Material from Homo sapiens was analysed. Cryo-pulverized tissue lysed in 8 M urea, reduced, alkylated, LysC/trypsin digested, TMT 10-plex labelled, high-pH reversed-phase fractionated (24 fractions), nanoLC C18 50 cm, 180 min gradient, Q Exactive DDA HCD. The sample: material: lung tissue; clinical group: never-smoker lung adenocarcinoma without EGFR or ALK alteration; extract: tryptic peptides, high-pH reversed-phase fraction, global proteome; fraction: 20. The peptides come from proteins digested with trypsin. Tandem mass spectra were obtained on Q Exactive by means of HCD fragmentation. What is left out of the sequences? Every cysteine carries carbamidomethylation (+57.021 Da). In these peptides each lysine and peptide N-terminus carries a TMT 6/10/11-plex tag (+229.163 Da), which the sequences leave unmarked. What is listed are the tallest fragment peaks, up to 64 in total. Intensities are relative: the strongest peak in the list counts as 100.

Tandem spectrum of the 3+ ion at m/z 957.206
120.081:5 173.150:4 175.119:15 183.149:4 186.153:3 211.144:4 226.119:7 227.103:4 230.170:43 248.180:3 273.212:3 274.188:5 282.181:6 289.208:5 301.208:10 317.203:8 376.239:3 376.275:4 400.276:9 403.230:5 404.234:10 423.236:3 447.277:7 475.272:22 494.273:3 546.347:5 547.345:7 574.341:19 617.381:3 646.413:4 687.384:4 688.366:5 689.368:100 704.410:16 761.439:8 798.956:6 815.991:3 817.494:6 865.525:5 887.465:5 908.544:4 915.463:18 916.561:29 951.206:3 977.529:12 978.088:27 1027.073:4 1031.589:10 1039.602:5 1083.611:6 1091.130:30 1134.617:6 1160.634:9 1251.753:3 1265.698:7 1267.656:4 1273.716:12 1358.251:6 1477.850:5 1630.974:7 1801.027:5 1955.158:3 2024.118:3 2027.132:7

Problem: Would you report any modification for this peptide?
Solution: No modifications to list.

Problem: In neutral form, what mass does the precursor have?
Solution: Take the m/z, subtract 1.00728, multiply what remains by 3, and you get 2868.596 Da.

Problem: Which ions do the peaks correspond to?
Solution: 120.081: Imm-F | 175.119: y_1 | 183.149: internal-LP-CO | 211.144: internal-LP | 226.119: internal-PQ | 227.103: internal-PE | 230.170: intact tag | 282.181: internal-PLA | 289.208: a_1 | 317.203: b_1 | 376.239: a_2 | 404.234: b_2 | 423.236: y_3 | 447.277: a_3 | 475.272: b_3 | 494.273: y_4 | 546.347: a_4 | 574.341: b_4 | 687.384: y_6-NH3 | 689.368: b_5 | 704.410: y_6 | 798.956: b_11^2 | 815.991: y_12^2 | 817.494: y_7 | 865.525: y_13^2 | 887.465: a_7 | 908.544: internal-PEPQVK | 915.463: b_7 | 916.561: y_8 | 951.206: precursor-H2O^3 | 977.529: b_14^2 | 978.088: y_15^2 | 1027.073: b_15^2 | 1031.589: y_9 | 1083.611: b_16^2 | 1091.130: y_17^2 | 1160.634: y_10 | 1273.716: y_11 | 1630.974: y_12 | 1955.158: y_15

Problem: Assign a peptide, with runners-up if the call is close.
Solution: SSAVDPEPQVKLEDVLPLAFTR (0.99)

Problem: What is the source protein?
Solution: Heterochromatin protein 1-binding protein 3 (HP1BP3, Q5SSJ5), residues 248 to 269.

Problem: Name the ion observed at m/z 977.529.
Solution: The peak at m/z 977.529 is assigned to b_14^2, which represents the first 14 residues (SSAVDPEPQVKLED), charge 2+.